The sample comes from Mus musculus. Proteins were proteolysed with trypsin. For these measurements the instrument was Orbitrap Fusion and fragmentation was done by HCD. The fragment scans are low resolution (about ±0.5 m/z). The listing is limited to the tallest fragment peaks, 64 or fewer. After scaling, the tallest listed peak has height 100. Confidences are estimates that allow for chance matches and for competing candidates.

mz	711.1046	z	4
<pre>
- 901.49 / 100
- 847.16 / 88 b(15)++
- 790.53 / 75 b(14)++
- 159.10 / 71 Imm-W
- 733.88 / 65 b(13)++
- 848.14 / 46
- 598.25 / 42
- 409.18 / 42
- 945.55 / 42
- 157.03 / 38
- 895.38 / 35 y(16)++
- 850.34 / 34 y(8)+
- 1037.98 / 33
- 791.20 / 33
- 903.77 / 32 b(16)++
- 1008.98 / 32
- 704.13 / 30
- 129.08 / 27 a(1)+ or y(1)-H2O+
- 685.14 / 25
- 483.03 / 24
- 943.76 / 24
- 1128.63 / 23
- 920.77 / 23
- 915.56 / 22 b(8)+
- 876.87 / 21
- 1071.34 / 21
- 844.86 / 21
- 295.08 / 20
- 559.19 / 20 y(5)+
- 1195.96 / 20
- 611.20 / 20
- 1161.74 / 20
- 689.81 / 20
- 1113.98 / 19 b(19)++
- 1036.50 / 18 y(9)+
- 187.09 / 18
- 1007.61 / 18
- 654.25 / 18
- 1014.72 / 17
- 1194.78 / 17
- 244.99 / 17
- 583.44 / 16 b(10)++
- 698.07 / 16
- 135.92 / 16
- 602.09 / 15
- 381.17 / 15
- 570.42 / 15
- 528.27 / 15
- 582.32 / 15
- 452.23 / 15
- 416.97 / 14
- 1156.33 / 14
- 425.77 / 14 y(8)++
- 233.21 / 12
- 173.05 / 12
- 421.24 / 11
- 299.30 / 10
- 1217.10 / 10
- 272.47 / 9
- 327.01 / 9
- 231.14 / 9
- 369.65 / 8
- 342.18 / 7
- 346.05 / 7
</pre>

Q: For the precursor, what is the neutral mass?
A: The neutral mass is 2840.389 Da, from (m/z − 1.00728) × 4.

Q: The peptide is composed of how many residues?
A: It has 25 residues.

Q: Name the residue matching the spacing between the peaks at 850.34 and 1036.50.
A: The separation is 186.16, consistent with tryptophan (W) at residue mass 186.08.

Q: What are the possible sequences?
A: {"RNETSVIDHIGEDLLIWFSGPGEEK": 0.99}

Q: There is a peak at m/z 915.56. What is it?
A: The peak at m/z 915.56 belongs to b(8)+, i.e. the first 8 residues (RNETSVID), charge 1+.